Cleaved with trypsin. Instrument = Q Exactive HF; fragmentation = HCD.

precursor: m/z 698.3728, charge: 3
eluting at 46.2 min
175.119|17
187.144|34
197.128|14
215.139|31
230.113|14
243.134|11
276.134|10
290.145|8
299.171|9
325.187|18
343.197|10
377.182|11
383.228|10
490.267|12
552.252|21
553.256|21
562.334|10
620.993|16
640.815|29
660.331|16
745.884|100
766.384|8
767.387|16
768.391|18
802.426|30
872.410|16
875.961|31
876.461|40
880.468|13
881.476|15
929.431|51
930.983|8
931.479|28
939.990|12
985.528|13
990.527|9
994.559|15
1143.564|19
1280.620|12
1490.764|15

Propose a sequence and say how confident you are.
LTQFIPIHK[hydroxyisobutyryl]GPDLQEDR, good, 90%

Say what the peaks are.
745.884,y12(2+)
929.431,y8
876.461,y14(2+)+i
187.144,a2
215.139,b2
875.961,y14(2+)
802.426,y13(2+)
640.815,y10(2+)
931.479,y15-NH3(2+)
1143.564,y9
325.187,b3-H2O
175.119,y1
872.410,y7
660.331,y5
1490.764,y12
197.128,b2-H2O
230.113,int. TQ
939.990,y15(2+)
490.267,b4
1280.620,y10
377.182,int. TQF
276.134,int. QF
343.197,b3
562.334,int. PIHK[hydroxyisobutyryl]
930.983,y15-H2O(2+)
290.145,y2